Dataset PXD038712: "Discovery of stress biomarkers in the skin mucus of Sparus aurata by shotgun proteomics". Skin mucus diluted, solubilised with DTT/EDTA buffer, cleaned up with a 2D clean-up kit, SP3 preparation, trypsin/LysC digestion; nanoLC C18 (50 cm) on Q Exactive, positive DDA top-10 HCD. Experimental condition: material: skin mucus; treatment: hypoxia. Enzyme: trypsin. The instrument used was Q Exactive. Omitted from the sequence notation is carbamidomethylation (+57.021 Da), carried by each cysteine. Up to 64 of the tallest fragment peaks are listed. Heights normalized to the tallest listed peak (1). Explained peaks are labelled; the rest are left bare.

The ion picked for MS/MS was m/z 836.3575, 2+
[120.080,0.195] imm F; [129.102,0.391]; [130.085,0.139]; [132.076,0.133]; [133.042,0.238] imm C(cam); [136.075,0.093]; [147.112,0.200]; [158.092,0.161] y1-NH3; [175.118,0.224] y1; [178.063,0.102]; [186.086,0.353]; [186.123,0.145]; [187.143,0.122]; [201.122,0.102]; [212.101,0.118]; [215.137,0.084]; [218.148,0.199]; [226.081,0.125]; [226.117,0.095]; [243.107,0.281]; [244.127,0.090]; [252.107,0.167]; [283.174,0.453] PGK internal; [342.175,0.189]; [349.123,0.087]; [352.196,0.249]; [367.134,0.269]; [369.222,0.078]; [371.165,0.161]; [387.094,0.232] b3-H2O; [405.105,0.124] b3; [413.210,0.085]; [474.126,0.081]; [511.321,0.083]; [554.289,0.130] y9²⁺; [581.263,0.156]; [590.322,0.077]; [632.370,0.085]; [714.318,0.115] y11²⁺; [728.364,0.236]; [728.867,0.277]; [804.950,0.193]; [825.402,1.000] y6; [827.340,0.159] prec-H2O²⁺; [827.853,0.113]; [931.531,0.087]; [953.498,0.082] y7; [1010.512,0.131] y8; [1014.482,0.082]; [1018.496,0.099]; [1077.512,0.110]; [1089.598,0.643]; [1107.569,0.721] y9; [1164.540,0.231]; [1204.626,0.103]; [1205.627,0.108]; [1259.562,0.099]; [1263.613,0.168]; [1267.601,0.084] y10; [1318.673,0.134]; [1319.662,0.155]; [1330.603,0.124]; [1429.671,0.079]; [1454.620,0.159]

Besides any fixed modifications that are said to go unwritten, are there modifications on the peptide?
No, there is none to report.

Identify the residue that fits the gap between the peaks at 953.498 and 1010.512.
The spacing comes out at 57.014. That corresponds to glycine (G), residue mass 57.021.

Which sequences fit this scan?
{"EDCCPGKPFCVFR": "99%"}

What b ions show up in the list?
b3.

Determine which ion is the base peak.
Ion: y6. m/z: 825.402. Corresponds to the last 6 residues (PFCVFR), charge 1+.

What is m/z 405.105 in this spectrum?
It is b3 at m/z 405.105: the first 3 residues (EDC), charge 1+.

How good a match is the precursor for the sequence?
The theoretical m/z is 836.3575, which gives an error of +0.1 ppm.